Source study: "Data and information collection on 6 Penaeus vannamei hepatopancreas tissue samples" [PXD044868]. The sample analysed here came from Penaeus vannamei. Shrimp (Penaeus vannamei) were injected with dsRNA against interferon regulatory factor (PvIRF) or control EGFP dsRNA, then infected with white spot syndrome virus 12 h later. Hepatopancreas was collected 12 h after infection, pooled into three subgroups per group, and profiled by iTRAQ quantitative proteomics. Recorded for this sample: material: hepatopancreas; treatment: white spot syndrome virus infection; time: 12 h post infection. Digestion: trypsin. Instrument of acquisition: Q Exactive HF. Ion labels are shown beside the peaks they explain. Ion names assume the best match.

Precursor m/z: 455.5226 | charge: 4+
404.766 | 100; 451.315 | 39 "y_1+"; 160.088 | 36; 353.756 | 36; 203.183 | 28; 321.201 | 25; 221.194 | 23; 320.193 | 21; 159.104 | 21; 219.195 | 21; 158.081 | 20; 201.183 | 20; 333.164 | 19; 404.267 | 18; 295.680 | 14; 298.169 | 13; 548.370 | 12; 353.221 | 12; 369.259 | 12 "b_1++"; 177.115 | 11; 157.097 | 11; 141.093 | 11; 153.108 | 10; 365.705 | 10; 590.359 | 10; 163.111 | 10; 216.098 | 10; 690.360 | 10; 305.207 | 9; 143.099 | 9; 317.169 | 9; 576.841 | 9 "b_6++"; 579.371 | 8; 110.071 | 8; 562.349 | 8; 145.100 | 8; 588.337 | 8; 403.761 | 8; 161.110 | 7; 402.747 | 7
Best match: [+304.2054]-K[+304.2054]ASGAEESK[+304.2054] (0.90)
Modifications: an iTRAQ 8-plex tag on the N-terminus, an iTRAQ 8-plex tag on K1 and an iTRAQ 8-plex tag on K9
Calculated mass: 1818.0615 Da
Precursor mass error: -0.1 ppm
Share of listed intensity explained: 9%
Backbone bonds with an ion: 3 of 8
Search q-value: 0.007
Residues whose order the peaks leave open: A2-E6, E7-S8